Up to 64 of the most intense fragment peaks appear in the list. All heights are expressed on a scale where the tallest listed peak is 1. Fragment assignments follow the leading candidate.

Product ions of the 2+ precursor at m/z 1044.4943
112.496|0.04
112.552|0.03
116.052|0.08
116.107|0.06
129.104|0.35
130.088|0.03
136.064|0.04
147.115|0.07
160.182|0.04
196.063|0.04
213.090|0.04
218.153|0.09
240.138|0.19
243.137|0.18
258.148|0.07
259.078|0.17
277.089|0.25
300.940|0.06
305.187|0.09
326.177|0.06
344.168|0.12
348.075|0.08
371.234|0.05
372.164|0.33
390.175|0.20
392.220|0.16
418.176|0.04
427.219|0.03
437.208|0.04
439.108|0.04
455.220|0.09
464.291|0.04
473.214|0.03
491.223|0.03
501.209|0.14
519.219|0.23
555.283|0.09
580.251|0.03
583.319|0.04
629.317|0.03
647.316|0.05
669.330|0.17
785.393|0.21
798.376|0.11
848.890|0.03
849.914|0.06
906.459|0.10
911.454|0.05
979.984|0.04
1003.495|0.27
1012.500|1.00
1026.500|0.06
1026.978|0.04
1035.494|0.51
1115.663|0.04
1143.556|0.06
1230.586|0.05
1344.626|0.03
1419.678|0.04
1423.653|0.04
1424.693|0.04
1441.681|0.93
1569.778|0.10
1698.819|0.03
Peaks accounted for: y1+ +K at 147.115, y2+ +A at 218.153, y3+ +S at 305.187, y4+ +S at 392.220, y5+ +Y at 555.283, y6+ +N at 669.330, y7+ +E at 798.376, y8+ +L at 911.454, y9+ +T at 1012.500, y10+ +M at 1143.556, y11+ +S at 1230.586, y12+ +N at 1344.626, y13+ +P at 1441.681, y14+ +K at 1569.778, y14++ at 785.393, y15+ +E at 1698.819, y15++ at 849.914, y16++ +L at 906.459, y17++ +M[Oxidation] at 979.984, b2+ +EM[Oxidation] at 277.089, b3+ +L at 390.175, b4+ +E at 519.219, b5+ +K at 647.316, b12+ at 1419.678, b14++ +NY at 848.890, y1-H2O+ at 129.104, y1-NH3+ at 130.088, b2-CH4SO+ at 213.090, b2-H2O+ at 259.078, b3-CH4SO+ at 326.177, b3-H2O+ at 372.164, b4-CH4SO+ at 455.220, b4-H2O+ at 501.209, b5-CH4SO+ at 583.319, a4+ at 491.223, precursor-H2O++ at 1035.494, internal EK-H2O at 240.138, internal LE at 243.137, internal EK at 258.148, internal LEK at 371.234
Likeliest peptide: EM[Oxidation]LEKPNSMTLENYSSAK
Certainty: 0.90
Modifications: oxidation on M2 | Elemental formula: C87H142N22O33S2 | Calculated mass: 2086.9551 Da | Intensity explained: 83% | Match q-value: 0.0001 | Protein: DNA-directed RNA polymerase subunit omega (rpoZ, A0A291KIU7) | Species: Brochothrix thermosphacta | Observed mass: 2086.974 Da | Residues whose order the peaks leave open: none

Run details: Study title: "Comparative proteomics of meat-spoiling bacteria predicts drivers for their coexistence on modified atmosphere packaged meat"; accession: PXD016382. Experimental condition: material: bacterial cells; medium: meat simulation medium; time: exponential growth phase. Proteolytic enzyme: trypsin. The peptide ions were fragmented by HCD; the mass spectrometer was Q Exactive HF-X.